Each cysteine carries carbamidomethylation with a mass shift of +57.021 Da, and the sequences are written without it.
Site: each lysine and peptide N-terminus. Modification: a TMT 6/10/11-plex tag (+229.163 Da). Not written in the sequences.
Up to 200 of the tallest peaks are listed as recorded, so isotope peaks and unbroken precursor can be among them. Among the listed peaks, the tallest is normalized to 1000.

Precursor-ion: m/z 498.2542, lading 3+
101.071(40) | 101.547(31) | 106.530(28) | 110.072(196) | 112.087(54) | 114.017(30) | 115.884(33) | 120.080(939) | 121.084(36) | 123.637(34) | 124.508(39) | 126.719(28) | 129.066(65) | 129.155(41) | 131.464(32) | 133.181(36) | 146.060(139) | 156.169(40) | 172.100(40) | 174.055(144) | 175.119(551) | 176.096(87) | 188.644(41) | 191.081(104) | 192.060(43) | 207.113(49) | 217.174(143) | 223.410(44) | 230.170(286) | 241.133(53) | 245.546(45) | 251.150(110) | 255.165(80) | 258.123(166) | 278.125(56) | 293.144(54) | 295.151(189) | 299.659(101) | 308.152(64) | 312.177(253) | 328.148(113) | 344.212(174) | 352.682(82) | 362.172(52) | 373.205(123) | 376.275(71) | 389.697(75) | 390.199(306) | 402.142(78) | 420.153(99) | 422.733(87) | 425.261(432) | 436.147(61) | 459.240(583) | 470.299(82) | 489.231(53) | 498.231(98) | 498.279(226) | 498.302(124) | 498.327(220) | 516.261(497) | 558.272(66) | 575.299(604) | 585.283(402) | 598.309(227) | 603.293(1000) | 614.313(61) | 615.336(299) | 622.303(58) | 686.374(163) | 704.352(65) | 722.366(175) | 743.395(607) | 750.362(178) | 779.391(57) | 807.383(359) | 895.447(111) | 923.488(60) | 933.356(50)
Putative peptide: NDGSFGAW[Trp->Kynurenin]LHR
Reliability: high, 90%
Modified residues: oxidation to kynurenine on W8
Molecular formula: C63[13C]4H98N19[15N]O19
Monoisotopic mass: 1491.7422 Da
Precursor mass error: -0.9 ppm
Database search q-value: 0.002
Organism: Mus musculus
Stretches of unproven order: none
Peak assignments: b4 at 603.293, imm(F) at 120.080, y6 at 743.395, a4 at 575.299, b2 at 459.240, y1 at 175.119, b3 at 516.261, y3 at 425.261, b4-H2O at 585.283, b6 at 807.383, y4 at 615.336, intact tag at 230.170, y2 at 312.177, y4-NH3 at 598.309, imm(H) at 110.072, y2-NH3 at 295.151, b5 at 750.362, a5 at 722.366, b1 at 344.212, y5 at 686.374, int. LH at 251.150, y4-NH3^2+ at 299.659, int. GA at 129.066, a6 at 779.391, imm(R-NH3) at 112.087, int. GA-CO at 101.071, imm(F) iso1 at 121.084

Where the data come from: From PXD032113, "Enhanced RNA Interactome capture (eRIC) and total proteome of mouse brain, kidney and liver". Species: Mus musculus. Sample details: strain: C57BL/6J; genotype: wild type. Digestion: trypsin. Instrument used: Orbitrap Fusion Lumos.